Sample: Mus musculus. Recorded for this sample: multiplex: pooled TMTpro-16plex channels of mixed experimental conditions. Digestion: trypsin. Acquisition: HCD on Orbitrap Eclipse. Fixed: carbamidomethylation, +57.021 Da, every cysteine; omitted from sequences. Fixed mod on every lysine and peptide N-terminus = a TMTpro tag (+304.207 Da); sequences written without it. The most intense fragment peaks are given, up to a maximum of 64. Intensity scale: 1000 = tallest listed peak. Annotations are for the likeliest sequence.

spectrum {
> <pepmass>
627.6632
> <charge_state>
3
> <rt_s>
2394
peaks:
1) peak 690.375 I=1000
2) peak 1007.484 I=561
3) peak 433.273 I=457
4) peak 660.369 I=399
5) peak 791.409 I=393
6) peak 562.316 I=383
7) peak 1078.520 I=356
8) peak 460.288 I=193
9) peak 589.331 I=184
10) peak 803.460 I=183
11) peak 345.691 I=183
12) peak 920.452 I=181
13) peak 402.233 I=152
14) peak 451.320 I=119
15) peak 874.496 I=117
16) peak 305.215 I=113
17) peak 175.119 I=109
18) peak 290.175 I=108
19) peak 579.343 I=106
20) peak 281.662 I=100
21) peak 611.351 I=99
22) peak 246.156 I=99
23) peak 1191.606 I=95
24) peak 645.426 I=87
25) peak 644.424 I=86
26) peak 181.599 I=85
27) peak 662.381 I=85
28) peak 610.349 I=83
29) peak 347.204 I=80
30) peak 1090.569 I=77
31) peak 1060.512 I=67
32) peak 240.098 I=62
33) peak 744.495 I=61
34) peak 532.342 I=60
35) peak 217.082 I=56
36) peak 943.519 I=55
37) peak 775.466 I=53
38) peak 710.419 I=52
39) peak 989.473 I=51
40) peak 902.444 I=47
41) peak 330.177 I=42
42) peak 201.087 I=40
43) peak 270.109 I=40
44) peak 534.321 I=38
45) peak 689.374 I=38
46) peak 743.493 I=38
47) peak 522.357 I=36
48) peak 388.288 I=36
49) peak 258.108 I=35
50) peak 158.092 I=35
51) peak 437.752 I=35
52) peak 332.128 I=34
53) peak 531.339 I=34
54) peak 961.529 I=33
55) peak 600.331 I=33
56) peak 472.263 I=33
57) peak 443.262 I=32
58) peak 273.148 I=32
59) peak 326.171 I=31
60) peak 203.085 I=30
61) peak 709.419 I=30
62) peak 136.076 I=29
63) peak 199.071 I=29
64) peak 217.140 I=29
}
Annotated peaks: y(1) at 175.119, y(2) at 246.156, y(3) at 347.204, y(4) at 460.288, y(5) at 589.331, y(6) at 660.369, y(7) at 791.409, y(8) at 920.452, y(9) at 1007.484, y(10) at 1078.520, y(11) at 1191.606, b(1) at 433.273, b(2) at 562.316, b(3) at 690.375, b(4) at 803.460, b(5) at 874.496, b(6) at 961.529, b(7) at 1090.569, y(1)-NH3 at 158.092, y(3)-NH3 at 330.177, y(4)-NH3 at 443.262, y(8)-H2O at 902.444, y(9)-H2O at 989.473, y(10)-H2O at 1060.512, b(6)-H2O at 943.519, a(2) at 534.321, a(3) at 662.381, a(4) at 775.466, internal-SE-H2O at 199.071, internal-AE at 201.087, internal-MA at 203.085, internal-SE at 217.082, internal-EQ-H2O at 240.098, internal-EQ at 258.108, internal-EMA at 332.128, whole tag at 305.215
Top candidate: QEQLASEMAELTAR, 0.99
Mods: only the fixed ones; Precursor mass error: +2.3 ppm; Intensity explained: 76%; Protein: Moesin (Msn, P26041); Location: 414-427; Precursor neutral mass: 1879.968 Da; Order not fixed by the main ion series: none